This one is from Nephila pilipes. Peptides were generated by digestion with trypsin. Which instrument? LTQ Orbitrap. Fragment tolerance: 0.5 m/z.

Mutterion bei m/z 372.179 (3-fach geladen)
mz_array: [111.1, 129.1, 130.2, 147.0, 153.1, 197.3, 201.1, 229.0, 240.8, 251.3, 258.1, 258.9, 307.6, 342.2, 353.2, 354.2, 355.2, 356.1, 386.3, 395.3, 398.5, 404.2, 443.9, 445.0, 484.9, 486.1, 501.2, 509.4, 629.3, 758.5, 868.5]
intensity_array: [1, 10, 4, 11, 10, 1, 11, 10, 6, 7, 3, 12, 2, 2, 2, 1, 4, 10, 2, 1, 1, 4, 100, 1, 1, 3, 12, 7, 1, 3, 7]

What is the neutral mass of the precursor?
It comes to 1113.515 Da, via (m/z − 1.00728) × 3.

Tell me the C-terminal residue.
Lysine (K).

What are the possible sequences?
  PMPC[+57.0215]KPPC[+57.0215]K	secure, 99%

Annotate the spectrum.
  129.1 y1-H2O
  147.0 y1
  201.1 a2
  229.0 b2
  251.3 y4(2+)
  307.6 b5(2+)
  356.1 b6(2+)
  404.2 y3
  443.9 y7(2+)
  486.1 b4
  501.2 y4
  509.4 y8(2+)
  629.3 y5